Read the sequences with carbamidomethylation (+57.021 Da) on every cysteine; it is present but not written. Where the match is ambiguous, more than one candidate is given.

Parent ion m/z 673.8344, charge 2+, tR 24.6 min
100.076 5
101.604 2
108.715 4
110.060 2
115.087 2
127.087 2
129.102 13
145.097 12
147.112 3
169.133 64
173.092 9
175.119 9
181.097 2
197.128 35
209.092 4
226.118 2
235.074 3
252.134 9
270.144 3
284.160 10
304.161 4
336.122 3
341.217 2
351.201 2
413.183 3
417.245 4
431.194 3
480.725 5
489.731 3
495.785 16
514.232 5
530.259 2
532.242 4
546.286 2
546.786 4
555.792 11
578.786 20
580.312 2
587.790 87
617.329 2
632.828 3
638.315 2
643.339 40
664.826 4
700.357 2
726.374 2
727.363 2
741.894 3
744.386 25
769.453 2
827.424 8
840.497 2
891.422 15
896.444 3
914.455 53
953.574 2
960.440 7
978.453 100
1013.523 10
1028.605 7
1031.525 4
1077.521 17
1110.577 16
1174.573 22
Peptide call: ATPVSM(+15.99)TPEIER, very strong
Chemical formula: C56H95N15O21S | Precursor error: -0.4 ppm | Explained intensity: 86% | Backbone bonds with an ion: 11 of 11 | Measured neutral mass: 1345.654 Da
Fragment assignments: a2 at 145.097, int. PV-CO at 169.133, b2 at 173.092, y1 at 175.119, int. PV at 197.128, int. SM(+15.99) at 235.074, b3-H2O at 252.134, b3 at 270.144, int. PVS at 284.160, y2 at 304.161, int. SM(+15.99)T at 336.122, b4-H2O at 351.201, y3 at 417.245, int. PVSM(+15.99) at 431.194, y8-H2O²⁺ at 480.725, y8²⁺ at 489.731, y9-H2O²⁺ at 530.259, int. PVSM(+15.99)T at 532.242, y4 at 546.286, y10-CH4SO²⁺ at 555.792, y10-H2O²⁺ at 578.786, y10²⁺ at 587.790, y11²⁺ at 638.315, y5 at 643.339, prec-H2O²⁺ at 664.826, y6-H2O at 726.374, y6-NH3 at 727.363, y6 at 744.386, y7-CH4SO at 827.424, y7 at 891.422, y8-CH4SO at 914.455, y8-H2O at 960.440, y8 at 978.453, y9-CH4SO at 1013.523, y9 at 1077.521, y10-CH4SO at 1110.577, y10 at 1174.573

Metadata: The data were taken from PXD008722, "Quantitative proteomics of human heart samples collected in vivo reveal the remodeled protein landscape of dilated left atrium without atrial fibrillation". The specimen is from Homo sapiens. Proteins were cut into peptides with trypsin. Acquisition details: instrument Q Exactive, fragmentation HCD.